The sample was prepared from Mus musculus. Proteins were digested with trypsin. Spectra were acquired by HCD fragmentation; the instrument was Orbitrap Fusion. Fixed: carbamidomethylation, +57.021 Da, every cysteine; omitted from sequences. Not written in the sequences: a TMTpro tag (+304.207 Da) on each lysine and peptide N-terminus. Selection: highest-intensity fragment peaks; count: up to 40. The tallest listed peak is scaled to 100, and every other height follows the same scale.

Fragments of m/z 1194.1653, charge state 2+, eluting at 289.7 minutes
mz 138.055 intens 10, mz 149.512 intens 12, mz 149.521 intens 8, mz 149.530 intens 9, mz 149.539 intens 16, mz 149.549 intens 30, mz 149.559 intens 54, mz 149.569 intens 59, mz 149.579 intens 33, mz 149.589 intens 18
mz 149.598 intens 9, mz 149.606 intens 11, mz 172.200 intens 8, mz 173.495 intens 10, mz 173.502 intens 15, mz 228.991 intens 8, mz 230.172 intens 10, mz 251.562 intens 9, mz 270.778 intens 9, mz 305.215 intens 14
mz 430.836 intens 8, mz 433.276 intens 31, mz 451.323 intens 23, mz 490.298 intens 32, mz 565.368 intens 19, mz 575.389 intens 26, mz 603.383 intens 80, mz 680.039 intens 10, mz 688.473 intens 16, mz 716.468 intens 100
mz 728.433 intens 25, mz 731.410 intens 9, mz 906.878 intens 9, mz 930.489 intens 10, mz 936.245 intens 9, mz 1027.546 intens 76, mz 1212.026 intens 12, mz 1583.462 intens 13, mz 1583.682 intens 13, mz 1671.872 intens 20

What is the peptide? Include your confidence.
1) QGLLPLTFADPSDYNK: 99%

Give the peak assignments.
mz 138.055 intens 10 [none], mz 149.512 intens 12 [none], mz 149.521 intens 8 [none], mz 149.530 intens 9 [none], mz 149.539 intens 16 [none], mz 149.549 intens 30 [none], mz 149.559 intens 54 [none], mz 149.569 intens 59 [none], mz 149.579 intens 33 [none], mz 149.589 intens 18 [none]
mz 149.598 intens 9 [none], mz 149.606 intens 11 [none], mz 172.200 intens 8 [none], mz 173.495 intens 10 [none], mz 173.502 intens 15 [none], mz 228.991 intens 8 [none], mz 230.172 intens 10 [none], mz 251.562 intens 9 [none], mz 270.778 intens 9 [none], mz 305.215 intens 14 [cleaved tag]
mz 430.836 intens 8 [none], mz 433.276 intens 31 [b1], mz 451.323 intens 23 [y1], mz 490.298 intens 32 [b2], mz 565.368 intens 19 [y2], mz 575.389 intens 26 [a3], mz 603.383 intens 80 [b3], mz 680.039 intens 10 [none], mz 688.473 intens 16 [a4], mz 716.468 intens 100 [b4]
mz 728.433 intens 25 [y3], mz 731.410 intens 9 [none], mz 906.878 intens 9 [none], mz 930.489 intens 10 [y5], mz 936.245 intens 9 [none], mz 1027.546 intens 76 [y6], mz 1212.026 intens 12 [none], mz 1583.462 intens 13 [none], mz 1583.682 intens 13 [none], mz 1671.872 intens 20 [y12]

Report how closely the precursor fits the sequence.
The m/z calculates to 1194.1588, so the error is +5.5 ppm.